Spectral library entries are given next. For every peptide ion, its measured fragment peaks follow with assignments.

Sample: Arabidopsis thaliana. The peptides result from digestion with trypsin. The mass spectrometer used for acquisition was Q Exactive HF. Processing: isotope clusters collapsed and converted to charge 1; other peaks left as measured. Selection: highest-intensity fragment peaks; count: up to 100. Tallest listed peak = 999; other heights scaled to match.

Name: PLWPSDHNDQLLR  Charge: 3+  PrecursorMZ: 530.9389
110.072, 63 H immonium
120.081, 82
129.103, 65
130.065, 24
130.086, 22
132.080, 23
133.061, 19
136.076, 68
141.102, 44
143.118, 24
147.113, 31
157.133, 21
159.092, 252 W immonium
166.086, 16
170.060, 36
171.113, 20
171.149, 99
173.128, 41
175.119, 110 y1
183.149, 414 a2
185.129, 21
185.164, 18
187.144, 71
199.145, 66
199.180, 185 internal LL-CO
200.143, 22
201.123, 18
211.144, 232 b2
215.139, 46
216.098, 55
226.118, 20
227.176, 63 internal LL
228.134, 16
229.118, 10
249.159, 22
270.180, 80
272.176, 37 internal LW-CO
288.203, 20 y2
299.138, 16
300.119, 20 internal PSD
300.169, 23 internal LW
329.181, 16
345.212, 28
397.223, 43 b3
401.286, 19 y3
409.179, 11
431.737, 30
466.209, 17
488.282, 16
505.272, 21
563.315, 36
564.318, 54
585.332, 27
588.794, 55 y10-H2O^2+
604.364, 22
616.783, 29
618.324, 19
644.376, 56 y5
666.246, 21 internal PSDHND
675.380, 24
676.394, 49
677.399, 63
681.831, 36 y11-H2O^2+
696.336, 10 b6
732.423, 28
733.337, 26
746.419, 18
747.382, 19 y12^2+
758.415, 116 y6
767.426, 16
783.379, 18
790.506, 30
795.344, 17
817.412, 27
833.453, 209
846.436, 36
847.421, 26
860.514, 29
861.523, 168
895.471, 138 y7
951.467, 18
1010.492, 36
1010.502, 60 y8
1079.512, 35
1097.535, 201 y9
1161.614, 84
1177.565, 131 y10-NH3
1194.585, 999 y10
1345.618, 29
1363.641, 373 y11-NH3
1380.665, 360 y11
1419.755, 14
P(correct): 99%

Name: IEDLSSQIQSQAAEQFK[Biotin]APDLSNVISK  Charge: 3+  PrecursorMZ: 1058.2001
227.085, 39
234.145, 80 y2
270.181, 24
310.158, 441
347.228, 79 y3
358.161, 118 b3
383.176, 26
383.266, 23
414.275, 49
426.217, 30 internal K[Biotin]A
427.179, 22
443.251, 21 a4
446.296, 20 y4
457.237, 22 internal SQIQ
471.247, 34 b4
486.771, 55 y9^2+
502.246, 44 internal FK[Biotin]
540.264, 20 b5-H2O
558.276, 37 b5
560.341, 39 y5
573.284, 54 internal FK[Biotin]A
609.283, 19
613.280, 35
615.267, 31
626.311, 90 internal PDLSNV
630.305, 52 internal QFK[Biotin]
644.323, 36
647.374, 71 y6
662.334, 19
684.314, 20
697.352, 37
701.341, 25 internal QFK[Biotin]A
737.343, 24
739.397, 41
741.334, 29
743.335, 31
745.428, 63
755.355, 67 b7-H2O
760.466, 67
772.910, 77 y12^2+
773.375, 107 b7
774.366, 30
810.433, 21
814.401, 19
830.388, 56
856.412, 25
858.512, 19
868.437, 39 b8-H2O
871.428, 34
873.396, 19
875.489, 33 y8
886.450, 125 b8
890.411, 20
901.428, 85
954.508, 47
972.536, 999 y9
997.491, 20 b9-NH3
1014.508, 72 b9
1025.534, 31
1030.472, 37
1043.573, 595 y10
1043.582, 22
1083.522, 35 b10-H2O
1092.588, 20
1096.588, 36
1100.534, 54
1116.516, 37
1118.545, 20
1169.542, 22
1187.546, 27
1211.585, 28 b11-H2O
1229.608, 60 b11
1235.603, 20
1244.572, 28
1270.587, 21
1282.627, 32 b12-H2O
1287.590, 19
1300.639, 56 b12
1316.628, 21
1371.671, 34 b13
1397.744, 290 y11
1400.676, 28
1500.719, 20 b14
1544.815, 66 y12
1545.798, 55
1654.859, 53 y13-H2O
1672.871, 57 y13
1757.842, 20 b16-H2O
1775.850, 31 b16
1776.815, 20
1792.883, 23
1802.908, 20
1835.990, 34
1836.976, 425
1872.945, 36 y15
1936.052, 57
1997.924, 37
2253.090, 22
2269.125, 42 y19-H2O
2492.260, 111
P(correct): 90%